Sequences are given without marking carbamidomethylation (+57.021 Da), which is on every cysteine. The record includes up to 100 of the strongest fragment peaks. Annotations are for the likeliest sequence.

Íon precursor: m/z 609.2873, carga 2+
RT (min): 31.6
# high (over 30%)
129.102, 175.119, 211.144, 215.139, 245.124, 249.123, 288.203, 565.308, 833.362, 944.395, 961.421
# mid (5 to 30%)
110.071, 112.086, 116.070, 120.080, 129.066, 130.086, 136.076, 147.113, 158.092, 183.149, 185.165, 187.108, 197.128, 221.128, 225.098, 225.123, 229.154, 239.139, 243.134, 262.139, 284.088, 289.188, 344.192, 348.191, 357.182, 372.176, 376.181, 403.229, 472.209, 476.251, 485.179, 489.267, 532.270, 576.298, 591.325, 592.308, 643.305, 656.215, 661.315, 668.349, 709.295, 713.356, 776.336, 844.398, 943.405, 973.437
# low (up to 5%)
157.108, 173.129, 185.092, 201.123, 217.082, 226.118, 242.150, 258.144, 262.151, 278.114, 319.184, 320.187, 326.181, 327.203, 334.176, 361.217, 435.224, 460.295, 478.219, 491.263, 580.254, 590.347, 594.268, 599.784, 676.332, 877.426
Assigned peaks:
112.086,R-NH3 immonium
116.070,a1+
157.108,y1-H2O+
158.092,y1-NH3+
175.119,y1+
229.154,a2+
239.139,b2-H2O+
288.203,y2+
403.229,y3+
472.209,y8-H2O++
532.270,y4+
643.305,y5-H2O+
661.315,y5+
776.336,y6+
833.362,y7+
943.405,y8-H2O+
944.395,y8-NH3+
961.421,y8+
Best candidate: (+42.01)-TIQGDEEDLR
Confidence: firm, 99%
Modified residues: acetylation on the N-terminus
Molecular formula: C49H80N14O22
Matched intensity: 38%
Cleavages seen: 8 of 9
Protein match: Alpha-soluble NSF attachment protein (NAPA, P54920)

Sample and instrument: Organism: Homo sapiens. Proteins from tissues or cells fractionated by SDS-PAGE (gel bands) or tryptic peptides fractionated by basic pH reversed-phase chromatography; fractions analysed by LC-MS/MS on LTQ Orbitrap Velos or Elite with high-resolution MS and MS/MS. Experimental condition: clinical group: histologically normal; time: adult; material: ovary; extract: SDS-PAGE gel protein fractionation; method: gel fractionation, LTQ Orbitrap Elite; fraction: 19. The protease used was trypsin. Fragmentation was done with HCD.